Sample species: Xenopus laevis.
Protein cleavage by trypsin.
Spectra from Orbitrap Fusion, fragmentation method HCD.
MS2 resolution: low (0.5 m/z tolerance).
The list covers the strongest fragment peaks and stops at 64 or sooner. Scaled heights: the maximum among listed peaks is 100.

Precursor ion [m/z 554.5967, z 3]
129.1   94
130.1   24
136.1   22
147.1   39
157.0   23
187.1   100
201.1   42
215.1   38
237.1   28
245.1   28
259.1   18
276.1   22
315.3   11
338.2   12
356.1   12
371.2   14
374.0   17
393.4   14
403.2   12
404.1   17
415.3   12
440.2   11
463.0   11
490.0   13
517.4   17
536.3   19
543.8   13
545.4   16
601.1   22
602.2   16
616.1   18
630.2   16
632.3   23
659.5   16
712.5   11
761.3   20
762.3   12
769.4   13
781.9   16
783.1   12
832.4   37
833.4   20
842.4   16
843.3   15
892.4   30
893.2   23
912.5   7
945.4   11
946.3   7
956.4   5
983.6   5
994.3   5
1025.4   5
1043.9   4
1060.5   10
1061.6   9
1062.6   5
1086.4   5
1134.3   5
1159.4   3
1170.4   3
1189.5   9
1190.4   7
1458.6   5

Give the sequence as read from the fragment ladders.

With m/z 554.5967 and charge 3+, the precursor has a neutral mass of 1660.768 Da.

y series read C-terminus first; origin at water plus a proton (19.018):
y1 147.1: +128.1 = K/Q
y2 276.1: +129.0 = E
y3 404.1: +128.0 = K/Q
y4 517.4: +113.3 = L/I
y5 632.3: +114.9 = D
y6 761.3: +129.0 = E
y7 832.4: +71.1 = A
y8 945.4: +113.0 = L/I
y9 1060.5: +115.1 = D
y10 1189.5: +129.0 = E
Remainder from the last y ion to MH+: 472.3 = a stretch of undetermined residues

Partial sequence: [472.3 Da]EDLAEDL(K/Q)E(K/Q). Leu and Ile weigh the same, so both are written L.

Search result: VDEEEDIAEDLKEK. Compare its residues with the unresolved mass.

472.3: VDEE, 472.181 by calculation
The peptide's calculated mass is 1660.768 Da.

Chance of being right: 99%
Fragment assignments:
y1	147.1
y2	276.1
y3	404.1
y4	517.4
y5	632.3
y6	761.3
y7	832.4
y8	945.4
y9	1060.5
y10	1189.5
y11 3+	440.2
y13 2+	781.9
b2	215.1
b4 2+	237.1
b11 2+	630.2
y1-H2O	129.1
a2	187.1
y2-NH3 or y4 2+	259.1
y6 isotope	762.3
y7 isotope	833.4
y8 isotope	946.3
y10 isotope	1190.4